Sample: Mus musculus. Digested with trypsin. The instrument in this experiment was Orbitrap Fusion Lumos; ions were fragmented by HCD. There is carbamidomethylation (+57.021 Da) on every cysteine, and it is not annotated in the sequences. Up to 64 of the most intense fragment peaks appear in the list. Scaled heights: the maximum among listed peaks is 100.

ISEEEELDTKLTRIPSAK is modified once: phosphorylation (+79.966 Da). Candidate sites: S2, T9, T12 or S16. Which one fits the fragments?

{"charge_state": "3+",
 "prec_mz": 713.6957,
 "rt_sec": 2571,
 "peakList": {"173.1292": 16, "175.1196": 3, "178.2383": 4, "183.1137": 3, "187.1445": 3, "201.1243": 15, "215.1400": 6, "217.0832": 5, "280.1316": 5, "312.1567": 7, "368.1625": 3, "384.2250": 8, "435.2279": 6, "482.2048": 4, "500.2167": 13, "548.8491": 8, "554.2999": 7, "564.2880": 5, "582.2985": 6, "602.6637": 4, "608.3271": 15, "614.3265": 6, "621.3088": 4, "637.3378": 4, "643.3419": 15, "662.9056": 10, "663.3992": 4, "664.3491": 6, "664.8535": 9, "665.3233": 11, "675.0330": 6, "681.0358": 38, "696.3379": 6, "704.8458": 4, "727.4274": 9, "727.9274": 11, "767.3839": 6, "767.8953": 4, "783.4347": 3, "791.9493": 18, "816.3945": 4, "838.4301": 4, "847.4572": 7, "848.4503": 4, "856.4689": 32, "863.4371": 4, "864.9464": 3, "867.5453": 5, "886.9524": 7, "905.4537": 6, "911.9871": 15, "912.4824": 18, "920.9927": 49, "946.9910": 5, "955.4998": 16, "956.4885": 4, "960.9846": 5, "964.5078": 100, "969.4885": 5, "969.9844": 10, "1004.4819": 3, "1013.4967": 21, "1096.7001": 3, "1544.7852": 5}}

ISEEEELDTKLTRIPS(ph)AK, modified at S16. Supporting ion data: y_4 at 482.2048 and b_13 at 1544.7852. Fit: S16, not T12. The ions y_4 at 482.2048 and b_13 at 1544.7852 fit S16 and not T9. On the basis of y_15(2+) at 905.4537, y_16(2+) at 969.9844 and b_13 at 1544.7852, the site that fits is S16, not S2.

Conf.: almost certain, 98%
Matched peaks: 964.5078 y_17-H3PO4(2+), 920.9927 y_16-H3PO4(2+), 681.0358 p-H3PO4(3+), 856.4689 y_15-H3PO4(2+), 1013.4967 y_17(2+), 912.4824 b_16-H3PO4(2+), 791.9493 y_14-H3PO4(2+), 173.1292 a_2, 201.1243 b_2, 727.9274 y_13-H3PO4(2+) M+1, 969.9844 y_16(2+), 662.9056 y_12-H3PO4(2+), 727.4274 y_13-H3PO4(2+), 548.8491 y_10-H3PO4(2+), 384.2250 y_4-H3PO4, 312.1567 b_3-H2O, 215.1400 internal-LT, 905.4537 y_15(2+), 1544.7852 b_13, 217.0832 internal-SE, 867.5453 y_8-H3PO4, 960.9846 y_16-H2O(2+), 767.8953 y_13-NH3(2+), 482.2048 y_4, 1096.7001 y_10-H3PO4, 187.1445 internal-LT-CO, 183.1137 b_2-H2O, 1004.4819 y_17-H2O(2+)